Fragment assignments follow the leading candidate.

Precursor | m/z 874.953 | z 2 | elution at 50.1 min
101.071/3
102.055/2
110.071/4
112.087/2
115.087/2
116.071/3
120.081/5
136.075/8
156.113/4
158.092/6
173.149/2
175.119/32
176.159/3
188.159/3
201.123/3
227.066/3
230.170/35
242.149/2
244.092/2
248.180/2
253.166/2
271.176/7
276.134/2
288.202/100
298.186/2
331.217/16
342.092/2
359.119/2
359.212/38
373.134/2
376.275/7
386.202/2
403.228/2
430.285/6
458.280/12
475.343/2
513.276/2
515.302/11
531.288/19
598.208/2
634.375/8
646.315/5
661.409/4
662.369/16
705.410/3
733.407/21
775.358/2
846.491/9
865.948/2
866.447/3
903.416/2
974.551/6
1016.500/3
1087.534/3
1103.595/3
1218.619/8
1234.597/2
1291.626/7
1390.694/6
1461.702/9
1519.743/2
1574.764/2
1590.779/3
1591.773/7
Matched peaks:
y2 288.20
b1 359.21
intact tag 230.17
y1 175.12
b5 733.41
y4 531.29
b4 662.37
a1 331.22
b2 458.28
b3 515.30
b6 846.49
b11 1461.70
a4 634.38
b9 1218.62
y11 1291.63
y2-NH3 271.18
b7 974.55
y1-NH3 158.09
a2 430.29
y12 1390.69
imm F 120.08
y5 646.32
y8 1016.50
y9 1087.53
precursor-NH3++ 866.45
b8 1103.60
a5 705.41
imm Q 101.07
precursor-H2O++ 865.95
int DQ 244.09
imm R-NH3 112.09
y3-NH3 386.20
int DQD 359.12
int GFA 276.13
y3 403.23
y7 903.42
int QED 373.13
imm E 102.06
y4-H2O 513.28
y10 1234.60
int LQ 242.15
y6 775.36
Best hit: (tmt)-EVGFALQEDQDIR
Match probability: 99%
Chemical formula: C73[13C]4H122N19[15N]O26
Calculated mass: 1747.8944 Da
Bonds covered: 12 of 12
Protein: Dedicator of cytokinesis protein 10 (Dock10, Q8BZN6)
Protein's organism: Mus musculus
Stretches of unproven order: none

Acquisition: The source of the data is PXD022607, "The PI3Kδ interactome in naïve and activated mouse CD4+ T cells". Taxonomy: Mus musculus. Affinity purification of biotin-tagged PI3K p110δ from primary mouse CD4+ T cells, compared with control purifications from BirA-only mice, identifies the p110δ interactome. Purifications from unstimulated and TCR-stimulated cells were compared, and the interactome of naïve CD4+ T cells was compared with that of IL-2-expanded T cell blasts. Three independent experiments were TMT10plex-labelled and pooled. Conditions of this sample: material: CD4+ T cell blasts; extract: streptavidin affinity purification; mixed: p110δ-AviTag vs control pull-down, unstimulated vs TCR-stimulated. The digesting enzyme was trypsin. Run on Q Exactive Plus, fragmented with HCD.